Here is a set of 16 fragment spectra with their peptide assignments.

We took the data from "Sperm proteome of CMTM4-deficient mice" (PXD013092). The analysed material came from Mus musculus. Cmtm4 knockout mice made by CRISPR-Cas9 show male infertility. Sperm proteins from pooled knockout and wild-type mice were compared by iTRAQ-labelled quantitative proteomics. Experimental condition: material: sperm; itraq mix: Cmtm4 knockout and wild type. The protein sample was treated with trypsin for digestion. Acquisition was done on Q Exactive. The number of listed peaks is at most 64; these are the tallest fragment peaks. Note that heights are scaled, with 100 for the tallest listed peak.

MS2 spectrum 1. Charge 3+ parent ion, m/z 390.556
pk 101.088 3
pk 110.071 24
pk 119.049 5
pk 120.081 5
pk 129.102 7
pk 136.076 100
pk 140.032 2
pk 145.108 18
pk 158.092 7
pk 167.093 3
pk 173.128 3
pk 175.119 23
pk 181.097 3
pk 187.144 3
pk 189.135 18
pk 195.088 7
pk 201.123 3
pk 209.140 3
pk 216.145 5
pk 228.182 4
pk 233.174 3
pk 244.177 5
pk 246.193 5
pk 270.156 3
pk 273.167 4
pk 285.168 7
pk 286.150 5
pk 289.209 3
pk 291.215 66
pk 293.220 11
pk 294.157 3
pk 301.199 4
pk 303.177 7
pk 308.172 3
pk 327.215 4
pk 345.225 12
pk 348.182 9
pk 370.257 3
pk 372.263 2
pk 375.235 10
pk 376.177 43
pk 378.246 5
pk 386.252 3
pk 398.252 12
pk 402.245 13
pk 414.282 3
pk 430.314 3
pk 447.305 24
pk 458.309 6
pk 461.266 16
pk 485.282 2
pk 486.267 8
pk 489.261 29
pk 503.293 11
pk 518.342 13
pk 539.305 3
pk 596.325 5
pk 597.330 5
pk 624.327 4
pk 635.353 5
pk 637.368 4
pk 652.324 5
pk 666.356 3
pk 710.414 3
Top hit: [iTRAQ4plex]-AC[Carbamidomethyl]LYAGVK[iTRAQ4plex] (0.95)
Fragment annotation: imm. Y at 136.08; tag ion at 145.11; b1 at 216.15; y1 at 291.22; a2 at 348.18; b2 at 376.18; y3 at 447.31; a3 at 461.27; b3 at 489.26; y4 at 518.34; a4 at 624.33; b4 at 652.32

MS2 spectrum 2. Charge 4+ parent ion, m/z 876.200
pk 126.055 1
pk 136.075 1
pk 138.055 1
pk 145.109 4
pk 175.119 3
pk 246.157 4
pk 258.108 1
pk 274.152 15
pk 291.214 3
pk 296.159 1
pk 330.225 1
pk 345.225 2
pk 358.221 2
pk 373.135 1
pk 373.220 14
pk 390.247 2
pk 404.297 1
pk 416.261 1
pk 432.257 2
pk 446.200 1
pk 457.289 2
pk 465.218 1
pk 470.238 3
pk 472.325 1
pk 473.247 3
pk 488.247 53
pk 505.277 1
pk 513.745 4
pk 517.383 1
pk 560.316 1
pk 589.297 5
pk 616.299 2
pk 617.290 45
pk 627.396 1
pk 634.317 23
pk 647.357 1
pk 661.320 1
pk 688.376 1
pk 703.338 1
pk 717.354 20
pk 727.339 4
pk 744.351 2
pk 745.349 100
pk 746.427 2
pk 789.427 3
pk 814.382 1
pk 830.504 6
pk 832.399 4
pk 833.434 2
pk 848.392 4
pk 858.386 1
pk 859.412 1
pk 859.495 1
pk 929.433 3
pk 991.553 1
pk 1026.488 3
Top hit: [iTRAQ4plex]-SSIQQTPQNRPITQLESQPPTPPETEPNSR (0.90)
Fragment annotation: tag ion at 145.11; y1 at 175.12; b3 at 432.26; y8 2+ at 465.22; y4 at 473.25; y9 2+ at 513.75; b4 at 560.32; y12 2+ at 661.32; b5 at 688.38; y6 at 703.34; b6 at 789.43; y8 at 929.43; y9 at 1026.49

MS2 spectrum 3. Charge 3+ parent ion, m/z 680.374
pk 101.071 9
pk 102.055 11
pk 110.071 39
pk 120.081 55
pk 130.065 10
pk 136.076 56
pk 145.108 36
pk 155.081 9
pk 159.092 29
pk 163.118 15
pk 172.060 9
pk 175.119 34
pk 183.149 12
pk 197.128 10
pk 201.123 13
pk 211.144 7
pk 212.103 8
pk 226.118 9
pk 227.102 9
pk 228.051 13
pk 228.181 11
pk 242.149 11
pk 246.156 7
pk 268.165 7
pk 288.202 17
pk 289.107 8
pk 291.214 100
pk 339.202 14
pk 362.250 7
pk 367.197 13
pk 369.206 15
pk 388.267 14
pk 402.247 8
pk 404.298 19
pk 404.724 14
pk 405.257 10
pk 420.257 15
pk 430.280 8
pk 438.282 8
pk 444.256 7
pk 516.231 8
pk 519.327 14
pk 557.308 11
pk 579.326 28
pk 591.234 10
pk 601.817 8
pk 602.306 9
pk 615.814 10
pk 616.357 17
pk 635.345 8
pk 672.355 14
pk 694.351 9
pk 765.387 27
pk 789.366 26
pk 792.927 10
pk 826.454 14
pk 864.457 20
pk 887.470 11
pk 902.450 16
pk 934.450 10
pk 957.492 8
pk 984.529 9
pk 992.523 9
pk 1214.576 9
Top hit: [iTRAQ4plex]-MNQAAELYLTQIVEK[iTRAQ4plex] (0.90)
Fragment annotation: imm. Q at 101.07; imm. E at 102.06; imm. Y at 136.08; tag ion at 145.11; y1 at 291.21; y2-H2O at 402.25; y2 at 420.26; y3 at 519.33; b6 at 789.37; b7 at 902.45

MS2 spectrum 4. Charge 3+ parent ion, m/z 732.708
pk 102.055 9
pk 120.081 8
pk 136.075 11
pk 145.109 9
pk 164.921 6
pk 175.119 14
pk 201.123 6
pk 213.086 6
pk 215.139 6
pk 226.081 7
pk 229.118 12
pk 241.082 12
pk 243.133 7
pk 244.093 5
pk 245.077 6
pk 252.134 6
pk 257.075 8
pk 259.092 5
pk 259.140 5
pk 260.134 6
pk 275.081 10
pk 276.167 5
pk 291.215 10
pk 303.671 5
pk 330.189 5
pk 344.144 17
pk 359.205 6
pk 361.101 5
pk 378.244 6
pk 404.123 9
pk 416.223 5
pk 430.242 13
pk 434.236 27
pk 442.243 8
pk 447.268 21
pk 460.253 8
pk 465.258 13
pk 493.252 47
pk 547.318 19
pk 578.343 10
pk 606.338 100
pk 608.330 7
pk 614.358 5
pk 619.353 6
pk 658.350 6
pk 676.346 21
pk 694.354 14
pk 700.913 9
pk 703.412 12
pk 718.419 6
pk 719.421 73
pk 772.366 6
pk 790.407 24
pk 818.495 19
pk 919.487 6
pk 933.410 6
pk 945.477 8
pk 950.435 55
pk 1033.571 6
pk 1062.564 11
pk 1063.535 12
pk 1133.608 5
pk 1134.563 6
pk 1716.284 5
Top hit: [iTRAQ4plex]-ANYLIVEDAIC[Carbamidomethyl]NELGTTR (0.99)
Fragment annotation: imm. E at 102.06; imm. Y at 136.08; tag ion at 145.11; y1 at 175.12; int. VE-CO at 201.12; int. EL-CO at 215.14; int. NE-H2O at 226.08; int. VE at 229.12; int. EL at 243.13; int. NE at 244.09; int. ED at 245.08; y2-NH3 at 259.14; int. C[Carbamidomethyl]N at 275.08; y2 at 276.17; b2 at 330.19; int. VED at 344.14; y3-H2O at 359.21; int. C[Carbamidomethyl]NE at 404.12; y4-H2O at 416.22; y4 at 434.24; a3 at 465.26; b3 at 493.25; y5 at 547.32; a4 at 578.34; b4 at 606.34; y6-H2O at 658.35; b5 at 719.42; y7 at 790.41; b6 at 818.50; y8-NH3 at 933.41; y8 at 950.44; b8 at 1062.56; y9 at 1063.54; b9 at 1133.61; y10 at 1134.56

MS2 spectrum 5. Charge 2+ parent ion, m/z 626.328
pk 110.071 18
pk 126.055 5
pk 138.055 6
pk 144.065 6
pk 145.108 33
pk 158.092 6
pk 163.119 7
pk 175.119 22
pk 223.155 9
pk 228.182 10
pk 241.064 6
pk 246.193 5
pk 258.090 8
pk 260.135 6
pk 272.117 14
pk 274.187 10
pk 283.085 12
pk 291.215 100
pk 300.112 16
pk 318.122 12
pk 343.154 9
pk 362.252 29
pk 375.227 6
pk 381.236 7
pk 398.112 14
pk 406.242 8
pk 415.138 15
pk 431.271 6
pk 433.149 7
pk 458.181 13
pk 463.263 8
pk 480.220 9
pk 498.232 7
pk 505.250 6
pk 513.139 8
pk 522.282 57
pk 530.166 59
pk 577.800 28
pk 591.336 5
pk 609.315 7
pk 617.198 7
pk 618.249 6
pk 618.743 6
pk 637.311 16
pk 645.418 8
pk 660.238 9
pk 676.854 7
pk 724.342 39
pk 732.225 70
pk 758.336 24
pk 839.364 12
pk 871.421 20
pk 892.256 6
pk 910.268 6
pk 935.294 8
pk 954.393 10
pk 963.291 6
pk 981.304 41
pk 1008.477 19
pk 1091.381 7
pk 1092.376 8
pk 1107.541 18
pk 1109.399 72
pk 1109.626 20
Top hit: [iTRAQ4plex]-VHIC[Carbamidomethyl]GQTHR (0.90)
Fragment annotation: imm. H at 110.07; tag ion at 145.11; y1-NH3 at 158.09; y1 at 175.12; b2 at 381.24; y6 at 758.34; y7 at 871.42; y8 at 1008.48

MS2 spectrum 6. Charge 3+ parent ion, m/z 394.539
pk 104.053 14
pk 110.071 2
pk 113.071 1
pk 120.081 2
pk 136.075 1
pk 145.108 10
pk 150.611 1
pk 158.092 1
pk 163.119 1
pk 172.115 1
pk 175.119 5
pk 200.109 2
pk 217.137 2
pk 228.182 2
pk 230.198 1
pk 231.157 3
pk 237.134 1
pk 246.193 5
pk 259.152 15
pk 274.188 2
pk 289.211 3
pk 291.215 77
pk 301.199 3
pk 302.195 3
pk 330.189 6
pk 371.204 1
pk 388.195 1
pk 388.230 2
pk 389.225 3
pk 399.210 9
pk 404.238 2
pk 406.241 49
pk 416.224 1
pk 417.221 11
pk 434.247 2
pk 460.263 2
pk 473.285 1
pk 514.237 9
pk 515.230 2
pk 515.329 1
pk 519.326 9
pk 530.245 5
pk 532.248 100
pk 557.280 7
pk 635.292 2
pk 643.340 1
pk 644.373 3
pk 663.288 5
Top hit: [iTRAQ4plex]-NASDMIDK[iTRAQ4plex] (0.99)
Fragment annotation: imm. M at 104.05; tag ion at 145.11; a1 at 231.16; b1 at 259.15; y1-NH3 at 274.19; y1 at 291.22; a2 at 302.20; b2 at 330.19; y2-H2O at 388.23; a3 at 389.23; b3-H2O at 399.21; y2 at 406.24; b3 at 417.22; b4-H2O at 514.24; y3 at 519.33; b4 at 532.25; a5 at 635.29; b5 at 663.29

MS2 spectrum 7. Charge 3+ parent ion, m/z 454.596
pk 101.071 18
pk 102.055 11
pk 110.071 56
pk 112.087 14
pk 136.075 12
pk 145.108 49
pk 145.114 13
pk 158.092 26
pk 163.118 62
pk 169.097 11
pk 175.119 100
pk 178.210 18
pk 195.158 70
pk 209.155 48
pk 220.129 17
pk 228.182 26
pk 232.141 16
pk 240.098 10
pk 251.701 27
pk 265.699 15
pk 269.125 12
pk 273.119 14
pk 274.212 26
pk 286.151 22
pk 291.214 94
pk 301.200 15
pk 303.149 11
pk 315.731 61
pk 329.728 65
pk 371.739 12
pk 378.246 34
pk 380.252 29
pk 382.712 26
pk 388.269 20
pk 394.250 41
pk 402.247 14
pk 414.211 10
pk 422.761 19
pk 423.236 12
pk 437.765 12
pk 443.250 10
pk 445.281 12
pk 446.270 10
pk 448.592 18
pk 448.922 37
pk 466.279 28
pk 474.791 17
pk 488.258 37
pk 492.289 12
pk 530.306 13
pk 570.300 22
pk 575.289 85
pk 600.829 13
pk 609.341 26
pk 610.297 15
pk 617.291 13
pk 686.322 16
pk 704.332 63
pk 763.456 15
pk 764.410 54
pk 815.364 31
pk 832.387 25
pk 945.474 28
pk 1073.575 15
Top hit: [iTRAQ4plex]-K[iTRAQ4plex]LQESGQQR (0.99)
Fragment annotation: imm. Q at 101.07; imm. E at 102.06; imm. R-NH3 at 112.09; tag ion at 145.11; y1-NH3 at 158.09; y1 at 175.12; b1 2+ at 209.16; b2 2+ at 265.70; int. SGQ at 273.12; y2-NH3 at 286.15; b3 2+ at 329.73; b4 2+ at 394.25; y3-NH3 at 414.21; b5 2+ at 437.77; p-H2O 3+ at 448.59; p-NH3 3+ at 448.92; b6 2+ at 466.28; y4 at 488.26; b7 2+ at 530.31; y5 at 575.29; y6-H2O at 686.32; y6 at 704.33; y7-NH3 at 815.36; y7 at 832.39; y8 at 945.47

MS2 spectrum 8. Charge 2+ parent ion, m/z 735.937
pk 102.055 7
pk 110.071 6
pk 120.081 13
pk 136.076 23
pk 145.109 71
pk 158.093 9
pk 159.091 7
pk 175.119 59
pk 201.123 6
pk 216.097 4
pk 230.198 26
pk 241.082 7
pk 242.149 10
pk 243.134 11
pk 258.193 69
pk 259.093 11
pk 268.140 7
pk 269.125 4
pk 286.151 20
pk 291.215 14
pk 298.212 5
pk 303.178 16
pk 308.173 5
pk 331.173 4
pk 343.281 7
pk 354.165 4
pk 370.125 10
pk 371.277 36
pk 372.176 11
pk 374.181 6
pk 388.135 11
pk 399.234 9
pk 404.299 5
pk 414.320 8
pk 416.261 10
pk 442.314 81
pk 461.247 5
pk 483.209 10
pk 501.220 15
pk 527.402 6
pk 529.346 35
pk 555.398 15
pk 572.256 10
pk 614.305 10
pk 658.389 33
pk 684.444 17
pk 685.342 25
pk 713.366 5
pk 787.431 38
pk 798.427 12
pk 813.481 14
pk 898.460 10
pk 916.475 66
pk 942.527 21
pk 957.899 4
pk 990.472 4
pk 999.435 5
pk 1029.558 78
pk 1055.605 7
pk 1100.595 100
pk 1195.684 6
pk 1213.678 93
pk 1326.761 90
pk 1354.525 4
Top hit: [iTRAQ4plex]-LLAIEEELIQR (0.99)
Fragment annotation: imm. E at 102.06; tag ion at 145.11; y1-NH3 at 158.09; y1 at 175.12; a1 at 230.20; int. EE-H2O at 241.08; int. IQ at 242.15; int. IE at 243.13; b1 at 258.19; int. EE at 259.09; y2-NH3 at 286.15; int. LAI at 298.21; y2 at 303.18; a2 at 343.28; int. IEE-H2O at 354.17; int. EEE-H2O at 370.13; b2 at 371.28; int. IEE at 372.18; int. EEE at 388.14; y3-NH3 at 399.23; a3 at 414.32; y3 at 416.26; b3 at 442.31; int. IEEE at 501.22; a4 at 527.40; y4 at 529.35; b4 at 555.40; y5 at 658.39; b5 at 684.44; y6 at 787.43; b6 at 813.48; y7-H2O at 898.46; y7 at 916.48; b7 at 942.53; y8 at 1029.56; b8 at 1055.61; y9 at 1100.60; y10 at 1213.68

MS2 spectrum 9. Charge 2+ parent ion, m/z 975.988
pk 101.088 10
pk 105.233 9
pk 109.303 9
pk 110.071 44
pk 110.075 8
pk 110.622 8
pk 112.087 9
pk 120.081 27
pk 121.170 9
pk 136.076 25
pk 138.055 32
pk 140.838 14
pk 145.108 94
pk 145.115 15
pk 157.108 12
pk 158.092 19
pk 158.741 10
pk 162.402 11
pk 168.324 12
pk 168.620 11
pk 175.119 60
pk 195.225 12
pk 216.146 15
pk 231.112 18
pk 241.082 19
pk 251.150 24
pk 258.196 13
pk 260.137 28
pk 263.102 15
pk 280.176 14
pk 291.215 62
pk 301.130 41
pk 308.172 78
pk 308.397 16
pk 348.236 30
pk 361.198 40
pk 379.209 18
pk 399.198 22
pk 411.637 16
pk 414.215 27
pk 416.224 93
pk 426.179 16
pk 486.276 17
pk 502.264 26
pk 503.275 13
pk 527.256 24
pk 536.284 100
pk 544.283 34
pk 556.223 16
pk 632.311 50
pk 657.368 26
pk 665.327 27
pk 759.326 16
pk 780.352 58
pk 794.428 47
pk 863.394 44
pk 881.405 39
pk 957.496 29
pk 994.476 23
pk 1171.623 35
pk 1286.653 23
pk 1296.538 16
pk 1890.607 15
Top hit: [iTRAQ4plex]-YLDEDTIYHLQPSGR (0.99)
Fragment annotation: imm. H at 110.07; imm. R-NH3 at 112.09; imm. Y at 136.08; tag ion at 145.11; y1-H2O at 157.11; y1-NH3 at 158.09; y1 at 175.12; int. HL at 251.15; a1 at 280.18; int. YH at 301.13; b1 at 308.17; int. HLQ at 379.21; y4-NH3 at 399.20; int. IYH at 414.22; y4 at 416.22; y5-NH3 at 527.26; b3 at 536.28; y5 at 544.28; y6 at 657.37; b4 at 665.33; b5 at 780.35; y7 at 794.43; b6-H2O at 863.39; b6 at 881.41; y8 at 957.50; b7 at 994.48; y10 at 1171.62; y11 at 1286.65

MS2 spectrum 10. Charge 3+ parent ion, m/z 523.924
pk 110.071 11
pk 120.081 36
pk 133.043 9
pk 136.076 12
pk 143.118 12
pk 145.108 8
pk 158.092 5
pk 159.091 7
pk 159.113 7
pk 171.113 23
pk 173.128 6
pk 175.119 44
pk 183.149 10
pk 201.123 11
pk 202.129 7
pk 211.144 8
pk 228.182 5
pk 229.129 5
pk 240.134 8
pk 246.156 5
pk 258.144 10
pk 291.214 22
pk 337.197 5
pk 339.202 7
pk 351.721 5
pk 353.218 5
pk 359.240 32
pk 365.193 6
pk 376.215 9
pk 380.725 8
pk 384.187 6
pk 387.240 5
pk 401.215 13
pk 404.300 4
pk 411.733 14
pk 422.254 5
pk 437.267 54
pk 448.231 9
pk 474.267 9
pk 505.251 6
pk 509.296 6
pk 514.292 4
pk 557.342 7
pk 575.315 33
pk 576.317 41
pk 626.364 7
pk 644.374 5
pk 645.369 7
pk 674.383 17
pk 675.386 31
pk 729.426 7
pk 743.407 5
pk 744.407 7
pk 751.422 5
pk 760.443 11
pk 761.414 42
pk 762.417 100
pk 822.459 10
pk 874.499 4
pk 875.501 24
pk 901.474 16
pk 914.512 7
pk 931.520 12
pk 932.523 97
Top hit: [iTRAQ4plex]-QHVLEAFQFC[Carbamidomethyl]F (0.90)
Fragment annotation: imm. H at 110.07; imm. F at 120.08; imm. C(cam) at 133.04; tag ion at 145.11; b5 2+ at 376.22; b6 2+ at 411.73; b3 at 509.30; b5 at 751.42; b6 at 822.46

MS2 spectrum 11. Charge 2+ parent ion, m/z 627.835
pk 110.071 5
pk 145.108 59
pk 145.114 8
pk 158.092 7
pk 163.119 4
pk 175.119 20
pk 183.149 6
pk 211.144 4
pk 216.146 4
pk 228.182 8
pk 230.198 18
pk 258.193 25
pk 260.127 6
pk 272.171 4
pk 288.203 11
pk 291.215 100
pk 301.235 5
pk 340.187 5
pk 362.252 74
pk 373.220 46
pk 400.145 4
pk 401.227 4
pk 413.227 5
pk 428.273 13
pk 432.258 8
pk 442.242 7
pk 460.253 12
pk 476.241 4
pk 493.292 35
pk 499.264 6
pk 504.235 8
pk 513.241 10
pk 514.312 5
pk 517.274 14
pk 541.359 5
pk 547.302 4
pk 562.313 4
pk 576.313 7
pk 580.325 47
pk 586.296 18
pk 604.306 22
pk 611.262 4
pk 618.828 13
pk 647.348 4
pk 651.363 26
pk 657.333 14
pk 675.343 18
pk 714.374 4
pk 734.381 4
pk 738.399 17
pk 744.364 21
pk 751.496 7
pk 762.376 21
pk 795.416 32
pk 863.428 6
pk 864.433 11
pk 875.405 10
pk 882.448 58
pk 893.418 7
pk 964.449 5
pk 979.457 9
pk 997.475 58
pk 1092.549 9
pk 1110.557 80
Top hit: [iTRAQ4plex]-LDSGSASMAK[iTRAQ4plex] (0.99)
Fragment annotation: tag ion at 145.11; a1 at 230.20; b1 at 258.19; y1 at 291.22; y2 at 362.25; b2 at 373.22; a3 at 432.26; b3-H2O at 442.24; b3 at 460.25; y3 at 493.29; b4-H2O at 499.26; b4 at 517.27; y4-H2O at 562.31; a5 at 576.31; y4 at 580.33; b5-H2O at 586.30; b5 at 604.31; p-H2O 2+ at 618.83; a6 at 647.35; y5 at 651.36; b6-H2O at 657.33; b6 at 675.34; a7 at 734.38; y6 at 738.40; b7-H2O at 744.36; b7 at 762.38; y7 at 795.42; y8-H2O at 864.43; b8-H2O at 875.41; y8 at 882.45; b8 at 893.42; b9 at 964.45; y9-H2O at 979.46; y9 at 997.48

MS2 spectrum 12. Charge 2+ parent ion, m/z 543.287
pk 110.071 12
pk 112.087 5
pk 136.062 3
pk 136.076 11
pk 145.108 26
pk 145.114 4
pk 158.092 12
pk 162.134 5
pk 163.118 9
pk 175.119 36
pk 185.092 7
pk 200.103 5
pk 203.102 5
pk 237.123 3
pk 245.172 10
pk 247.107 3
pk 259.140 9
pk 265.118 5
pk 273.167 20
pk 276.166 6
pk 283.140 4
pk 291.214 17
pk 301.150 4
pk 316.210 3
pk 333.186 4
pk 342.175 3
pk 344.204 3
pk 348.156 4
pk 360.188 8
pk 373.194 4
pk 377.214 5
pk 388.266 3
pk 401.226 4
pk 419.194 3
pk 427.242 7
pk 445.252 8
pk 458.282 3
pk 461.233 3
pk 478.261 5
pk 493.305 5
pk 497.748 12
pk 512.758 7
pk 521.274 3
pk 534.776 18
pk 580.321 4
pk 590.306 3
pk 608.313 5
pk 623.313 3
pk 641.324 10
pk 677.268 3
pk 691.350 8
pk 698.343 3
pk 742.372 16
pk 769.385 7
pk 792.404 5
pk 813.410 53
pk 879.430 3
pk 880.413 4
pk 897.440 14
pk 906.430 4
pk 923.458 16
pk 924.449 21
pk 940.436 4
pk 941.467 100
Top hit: [iTRAQ4plex]-QATYTTTR (0.99)
Fragment annotation: imm. R-NH3 at 112.09; imm. Y at 136.08; tag ion at 145.11; y1-NH3 at 158.09; y1 at 175.12; int. TT-H2O at 185.09; int. TT at 203.10; int. TY-CO at 237.12; a1 at 245.17; int. TY-H2O at 247.11; y2-NH3 at 259.14; int. TY at 265.12; b1 at 273.17; y2 at 276.17; a2 at 316.21; b2 at 344.20; y3-NH3 at 360.19; y3 at 377.21; b3-H2O at 427.24; b3 at 445.25; y4-NH3 at 461.23; y4 at 478.26; p-NH3 2+ at 534.78; a4 at 580.32; b4-H2O at 590.31; b4 at 608.31; y5-H2O at 623.31; y5 at 641.32; b5-H2O at 691.35; y6 at 742.37; b6-H2O at 792.40; y7 at 813.41

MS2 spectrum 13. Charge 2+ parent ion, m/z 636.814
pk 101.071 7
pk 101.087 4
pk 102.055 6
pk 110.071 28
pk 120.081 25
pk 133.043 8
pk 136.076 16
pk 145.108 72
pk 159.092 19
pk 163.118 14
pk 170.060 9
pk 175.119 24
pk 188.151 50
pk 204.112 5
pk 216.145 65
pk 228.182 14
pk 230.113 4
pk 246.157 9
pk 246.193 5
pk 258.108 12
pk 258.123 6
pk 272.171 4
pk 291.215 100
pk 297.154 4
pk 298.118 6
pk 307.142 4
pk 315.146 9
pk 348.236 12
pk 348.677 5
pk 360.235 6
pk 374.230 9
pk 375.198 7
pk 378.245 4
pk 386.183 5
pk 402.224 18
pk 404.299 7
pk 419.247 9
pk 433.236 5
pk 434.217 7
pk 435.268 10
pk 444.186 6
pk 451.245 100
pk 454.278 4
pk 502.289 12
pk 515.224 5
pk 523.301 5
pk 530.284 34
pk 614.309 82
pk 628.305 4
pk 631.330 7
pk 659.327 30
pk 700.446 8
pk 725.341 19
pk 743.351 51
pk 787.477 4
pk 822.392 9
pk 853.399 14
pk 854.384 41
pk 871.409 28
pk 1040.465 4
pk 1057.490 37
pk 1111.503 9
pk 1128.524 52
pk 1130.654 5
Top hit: [iTRAQ4plex]-AWQEYC[Carbamidomethyl]K[iTRAQ4plex] (0.99)
Fragment annotation: imm. Q at 101.07; imm. E at 102.06; imm. C(cam) at 133.04; imm. Y at 136.08; tag ion at 145.11; imm. W at 159.09; a1 at 188.15; b1 at 216.15; int. QE-CO at 230.11; int. QE at 258.11; y1 at 291.22; int. WQ at 315.15; a2 at 374.23; b2 at 402.22; y2-H2O at 433.24; y2-NH3 at 434.22; int. WQE at 444.19; y2 at 451.25; a3 at 502.29; b3 at 530.28; y3 at 614.31; p-NH3 2+ at 628.31; a4 at 631.33; b4 at 659.33; y4-H2O at 725.34; y4 at 743.35; b5 at 822.39; y5-H2O at 853.40; y5-NH3 at 854.38; y5 at 871.41; y6-NH3 at 1040.47; y6 at 1057.49

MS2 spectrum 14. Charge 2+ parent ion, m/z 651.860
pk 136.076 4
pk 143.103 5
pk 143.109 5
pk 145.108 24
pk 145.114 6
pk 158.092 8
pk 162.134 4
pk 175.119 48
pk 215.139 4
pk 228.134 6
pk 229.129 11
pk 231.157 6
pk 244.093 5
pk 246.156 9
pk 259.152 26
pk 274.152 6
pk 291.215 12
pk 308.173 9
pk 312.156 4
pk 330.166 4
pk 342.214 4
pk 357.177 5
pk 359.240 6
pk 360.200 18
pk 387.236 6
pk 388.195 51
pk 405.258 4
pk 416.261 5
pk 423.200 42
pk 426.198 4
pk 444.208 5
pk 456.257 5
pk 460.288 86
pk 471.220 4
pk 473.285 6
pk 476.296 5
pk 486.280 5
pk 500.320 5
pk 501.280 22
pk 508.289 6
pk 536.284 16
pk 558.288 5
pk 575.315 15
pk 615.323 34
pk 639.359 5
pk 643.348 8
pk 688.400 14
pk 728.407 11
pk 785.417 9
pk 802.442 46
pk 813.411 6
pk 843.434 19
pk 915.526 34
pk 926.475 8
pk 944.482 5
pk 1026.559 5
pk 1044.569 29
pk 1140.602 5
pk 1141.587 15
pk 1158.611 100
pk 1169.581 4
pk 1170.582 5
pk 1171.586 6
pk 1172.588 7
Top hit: [iTRAQ4plex]-NEINIDTLAR (0.99)
Fragment annotation: tag ion at 145.11; y1-NH3 at 158.09; y1 at 175.12; int. TL at 215.14; int. IN at 228.13; y2-NH3 at 229.13; a1 at 231.16; y2 at 246.16; b1 at 259.15; int. IDT-H2O at 312.16; int. IDT at 330.17; y3-NH3 at 342.21; int. EIN at 357.18; y3 at 359.24; a2 at 360.20; b2 at 388.20; int. NIDT at 444.21; y4 at 460.29; a3 at 473.29; b3 at 501.28; y5-NH3 at 558.29; y5 at 575.32; b4 at 615.32; p-NH3 2+ at 643.35; y6 at 688.40; b5 at 728.41; y7-NH3 at 785.42; y7 at 802.44; b6 at 843.43; y8 at 915.53; b7-H2O at 926.48; b7 at 944.48; y9-H2O at 1026.56; y9 at 1044.57

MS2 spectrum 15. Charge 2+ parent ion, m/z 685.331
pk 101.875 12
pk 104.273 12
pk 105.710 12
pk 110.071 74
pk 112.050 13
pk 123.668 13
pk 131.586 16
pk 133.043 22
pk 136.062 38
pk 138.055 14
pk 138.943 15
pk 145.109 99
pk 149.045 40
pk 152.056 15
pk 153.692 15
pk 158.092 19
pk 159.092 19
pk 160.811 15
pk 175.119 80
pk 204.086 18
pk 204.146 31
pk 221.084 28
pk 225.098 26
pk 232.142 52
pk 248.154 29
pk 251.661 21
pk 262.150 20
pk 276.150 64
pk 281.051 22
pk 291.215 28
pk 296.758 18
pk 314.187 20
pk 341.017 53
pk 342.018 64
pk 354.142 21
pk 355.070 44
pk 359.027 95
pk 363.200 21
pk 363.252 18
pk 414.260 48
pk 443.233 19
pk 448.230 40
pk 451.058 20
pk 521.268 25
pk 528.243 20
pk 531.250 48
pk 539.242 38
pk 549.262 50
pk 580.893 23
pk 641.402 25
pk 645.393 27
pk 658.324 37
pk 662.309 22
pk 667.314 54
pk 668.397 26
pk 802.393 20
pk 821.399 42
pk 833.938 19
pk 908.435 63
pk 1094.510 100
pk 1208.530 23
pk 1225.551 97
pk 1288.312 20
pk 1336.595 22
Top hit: [iTRAQ4plex]-MWSHPSHTSR (0.99)
Fragment annotation: imm. H at 110.07; tag ion at 145.11; y1-NH3 at 158.09; imm. W at 159.09; y1 at 175.12; a1 at 248.15; y2 at 262.15; b1 at 276.15; y3 at 363.20; a3 at 521.27; b3-H2O at 531.25; y9-NH3 2+ at 539.24; b3 at 549.26; y6-NH3 at 667.31; y7 at 821.40; y8 at 908.44; y9 at 1094.51

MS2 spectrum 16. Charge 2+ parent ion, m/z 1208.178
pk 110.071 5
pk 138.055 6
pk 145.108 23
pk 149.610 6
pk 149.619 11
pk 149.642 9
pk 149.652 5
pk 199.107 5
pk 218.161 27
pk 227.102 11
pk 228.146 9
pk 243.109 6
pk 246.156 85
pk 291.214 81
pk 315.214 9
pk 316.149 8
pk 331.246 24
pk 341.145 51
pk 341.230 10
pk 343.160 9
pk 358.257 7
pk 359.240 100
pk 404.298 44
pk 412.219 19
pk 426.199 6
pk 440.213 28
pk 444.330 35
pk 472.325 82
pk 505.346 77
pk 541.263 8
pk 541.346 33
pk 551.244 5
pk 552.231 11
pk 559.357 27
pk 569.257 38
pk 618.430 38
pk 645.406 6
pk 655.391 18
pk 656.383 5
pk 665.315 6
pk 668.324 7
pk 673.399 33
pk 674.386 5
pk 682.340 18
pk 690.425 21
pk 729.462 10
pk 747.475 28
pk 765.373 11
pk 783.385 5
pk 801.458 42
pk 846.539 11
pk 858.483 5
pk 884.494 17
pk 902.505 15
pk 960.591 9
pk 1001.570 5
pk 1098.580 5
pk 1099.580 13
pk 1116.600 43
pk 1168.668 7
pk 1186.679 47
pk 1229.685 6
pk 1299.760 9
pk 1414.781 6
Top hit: [iTRAQ4plex]-TILSNQTVDIPENVEITLK[iTRAQ4plex] (0.99)
Fragment annotation: tag ion at 145.11; int. PE-CO at 199.11; a1 at 218.16; int. PE at 227.10; int. NQ at 243.11; b1 at 246.16; y1 at 291.21; int. TVD at 316.15; a2 at 331.25; int. PEN at 341.15; b2-H2O at 341.23; int. ENV at 343.16; b2 at 359.24; y2 at 404.30; int. PENV at 440.21; a3 at 444.33; b3 at 472.33; y3 at 505.35; b4-H2O at 541.35; b4 at 559.36; int. PENVE at 569.26; y4 at 618.43; a5 at 645.41; b5-H2O at 655.39; b5 at 673.40; int. PENVEI at 682.34; y5-H2O at 729.46; y5 at 747.48; b6 at 801.46; y6 at 846.54; b7-H2O at 884.49; b7 at 902.51; y7 at 960.59; b8 at 1001.57; b9-H2O at 1098.58; b9-NH3 at 1099.58; b9 at 1116.60; y9-H2O at 1168.67; y9 at 1186.68; b10 at 1229.69; y10 at 1299.76; y11 at 1414.78